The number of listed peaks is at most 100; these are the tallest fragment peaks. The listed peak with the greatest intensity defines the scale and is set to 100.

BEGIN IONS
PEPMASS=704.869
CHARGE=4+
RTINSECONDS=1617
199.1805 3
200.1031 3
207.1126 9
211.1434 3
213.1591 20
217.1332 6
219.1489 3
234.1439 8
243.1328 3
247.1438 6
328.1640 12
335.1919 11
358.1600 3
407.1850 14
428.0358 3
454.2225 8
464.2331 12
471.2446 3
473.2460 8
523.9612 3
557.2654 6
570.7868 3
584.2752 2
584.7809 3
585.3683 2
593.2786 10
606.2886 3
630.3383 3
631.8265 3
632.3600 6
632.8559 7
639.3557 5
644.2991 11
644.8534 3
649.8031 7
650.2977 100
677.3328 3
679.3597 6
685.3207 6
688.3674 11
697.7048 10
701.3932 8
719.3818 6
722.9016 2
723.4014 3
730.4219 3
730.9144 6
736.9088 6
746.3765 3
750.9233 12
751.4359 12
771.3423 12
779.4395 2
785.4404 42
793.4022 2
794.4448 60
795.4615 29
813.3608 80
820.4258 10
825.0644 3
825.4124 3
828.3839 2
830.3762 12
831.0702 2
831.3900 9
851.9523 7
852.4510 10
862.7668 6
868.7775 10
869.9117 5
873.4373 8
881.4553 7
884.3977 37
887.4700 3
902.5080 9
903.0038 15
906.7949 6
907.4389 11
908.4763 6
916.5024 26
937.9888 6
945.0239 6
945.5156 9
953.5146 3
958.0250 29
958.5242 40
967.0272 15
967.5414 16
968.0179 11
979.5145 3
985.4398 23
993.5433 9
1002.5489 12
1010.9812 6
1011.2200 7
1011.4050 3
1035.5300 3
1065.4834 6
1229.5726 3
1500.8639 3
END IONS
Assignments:
| m/z | ion |
|---|---|
| 234.1439 | y(2)+ +SK |
| 335.1919 | y(3)+ +T |
| 464.2331 | y(4)+ +E |
| 593.2786 | y(5)+ +E |
| 650.2977 | y(6)+ +G |
| 813.3608 | y(7)+ +Y |
| 407.1850 | y(7)++ |
| 884.3977 | y(8)+ +A |
| 985.4398 | y(9)+ +T |
| 1229.5726 | y(11)+ +PF |
| 831.0702 | y(22)+++ |
| 868.7775 | y(23)+++ +I |
| 213.1591 | b(2)+ +VL |
| 644.8534 | b(11)++ |
| 701.3932 | b(12)++ +L |
| 1500.8639 | b(13)+ +V |
| 750.9233 | b(13)++ |
| 794.4448 | b(14)++ +S |
| 916.5024 | b(16)++ +PF |
| 967.0272 | b(17)++ +T |
| 1002.5489 | b(18)++ +A |
| 606.2886 | y(11)-H2O++ |
| 649.8031 | y(12)-H2O++ |
| 785.4404 | b(14)-H2O++ |
| 958.0250 | b(17)-H2O++ |
| 958.5242 | b(17)-NH3++ |
| 993.5433 | b(18)-H2O++ |
| 211.1434 | internal PL |
| 243.1328 | internal EL |
| 358.1600 | internal IDE |
| 471.2446 | internal LIDE |
Sequence: VLIDELSHQRPLVSPFTAYGEETSK 0.99
Mods: none
Bond coverage: 14 of 24
Protein match: Phosphoenolpyruvate carboxylase (ppc, Q9A871)
Position in protein: 448-472
Observed mass: 2815.447 Da

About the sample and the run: Organism: Caulobacter vibrioides NA1000. The study examines three hipBA toxin-antitoxin modules in Caulobacter crescentus and their role in antibiotic persistence and phosphorylation of aminoacyl-tRNA synthetases. These runs are an initial phosphoproteome of unstressed wild-type NA1000 in exponential growth, analysed as strong cation exchange fractions enriched for phosphopeptides. Conditions of this sample: strain: NA1000; material: cells; genotype: wild type; time: exponential phase; medium: PYE; extract: SCX fraction, IMAC phosphopeptide enrichment. Protease: trypsin. MS instrument: Q Exactive | fragmentation: HCD.